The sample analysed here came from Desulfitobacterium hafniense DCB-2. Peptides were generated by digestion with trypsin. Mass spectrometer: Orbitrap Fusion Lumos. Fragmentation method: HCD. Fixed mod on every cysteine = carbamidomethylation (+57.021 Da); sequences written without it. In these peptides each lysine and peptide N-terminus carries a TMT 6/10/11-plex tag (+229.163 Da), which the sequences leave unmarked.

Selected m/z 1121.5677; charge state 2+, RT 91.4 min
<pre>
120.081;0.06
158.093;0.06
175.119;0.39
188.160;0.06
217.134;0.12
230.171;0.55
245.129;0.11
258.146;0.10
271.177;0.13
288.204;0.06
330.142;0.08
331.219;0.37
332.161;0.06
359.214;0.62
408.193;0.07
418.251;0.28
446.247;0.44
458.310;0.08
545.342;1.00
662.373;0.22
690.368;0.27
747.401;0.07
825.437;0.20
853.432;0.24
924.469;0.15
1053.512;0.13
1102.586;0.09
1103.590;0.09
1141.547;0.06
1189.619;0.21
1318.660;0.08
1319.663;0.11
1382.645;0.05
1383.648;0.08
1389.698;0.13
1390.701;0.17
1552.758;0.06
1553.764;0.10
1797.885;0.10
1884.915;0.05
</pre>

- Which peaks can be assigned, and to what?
  175.119 is y1 | 288.204 is y2 | 458.310 is y4 | 545.342 is y5 | 747.401 is y7 | 1102.586 is y11 | 1189.619 is y12 | 1318.660 is y13 | 1389.698 is y14 | 1552.758 is y15 | 359.214 is b1 | 446.247 is b2 | 690.368 is b4 | 853.432 is b5 | 924.469 is b6 | 1053.512 is b7 | 1382.645 is b11 | 158.093 is y1-NH3 | 271.177 is y2-NH3 | 331.219 is a1 | 418.251 is a2 | 662.373 is a4 | 825.437 is a5 | 217.134 is int. PF-CO | 245.129 is int. PF | 258.146 is int. SGL | 330.142 is int. SGGQ | 332.161 is int. SPF | 408.193 is int. PFY | 120.081 is imm. F | 230.171 is intact tag | 1103.590 is y11 isotope | 1319.663 is y13 isotope | 1383.648 is b11 isotope | 1390.701 is y14 isotope | 1553.764 is y15 isotope

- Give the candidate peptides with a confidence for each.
  ESPFYAESGGQISDSGLIR
P(correct): 0.99
Also possible: none found

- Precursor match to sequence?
  Theoretical m/z = 1121.5631, thus error = +4.1 ppm.